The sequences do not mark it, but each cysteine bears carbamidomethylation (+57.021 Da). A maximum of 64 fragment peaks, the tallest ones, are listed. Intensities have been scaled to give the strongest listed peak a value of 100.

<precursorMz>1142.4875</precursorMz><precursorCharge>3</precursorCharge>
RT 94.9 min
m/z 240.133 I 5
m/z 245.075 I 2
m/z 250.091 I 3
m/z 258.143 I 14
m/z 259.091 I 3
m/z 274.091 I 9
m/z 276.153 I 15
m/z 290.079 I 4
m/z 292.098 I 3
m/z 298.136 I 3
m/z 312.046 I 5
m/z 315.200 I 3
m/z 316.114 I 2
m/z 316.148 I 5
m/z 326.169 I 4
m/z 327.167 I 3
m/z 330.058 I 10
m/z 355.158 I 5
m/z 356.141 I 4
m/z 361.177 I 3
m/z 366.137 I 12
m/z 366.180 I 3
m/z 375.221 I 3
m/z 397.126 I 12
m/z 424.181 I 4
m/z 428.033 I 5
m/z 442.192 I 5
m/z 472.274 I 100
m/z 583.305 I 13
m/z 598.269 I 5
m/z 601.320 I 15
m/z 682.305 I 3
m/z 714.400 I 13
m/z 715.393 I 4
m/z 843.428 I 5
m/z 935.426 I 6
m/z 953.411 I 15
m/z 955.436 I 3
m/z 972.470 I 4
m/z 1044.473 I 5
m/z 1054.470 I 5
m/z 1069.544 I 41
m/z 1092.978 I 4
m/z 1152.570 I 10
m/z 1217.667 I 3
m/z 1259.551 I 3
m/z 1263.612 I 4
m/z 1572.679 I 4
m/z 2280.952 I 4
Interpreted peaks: nothing assigned
Peptide call: not identified

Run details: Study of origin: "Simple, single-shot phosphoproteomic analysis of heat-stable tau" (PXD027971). Species listed for the study: Macaca mulatta and Rattus norvegicus. Heat-stable (boiled, high salt, beta-mercaptoethanol) brain lysate; DTT or TCEP reduction, iodoacetamide alkylation, trypsin digestion, C18 desalting; total or TiO2-enriched phosphopeptides; nanoAcquity C18 140 min gradient, Q Exactive Plus, top-20 DDA HCD. Recorded for this sample: material: dorsolateral prefrontal cortex; time: 15.5 years of age; age group: young; extract: heat-stable fraction, TiO2 phosphopeptide enrichment. The proteins were cleaved with trypsin.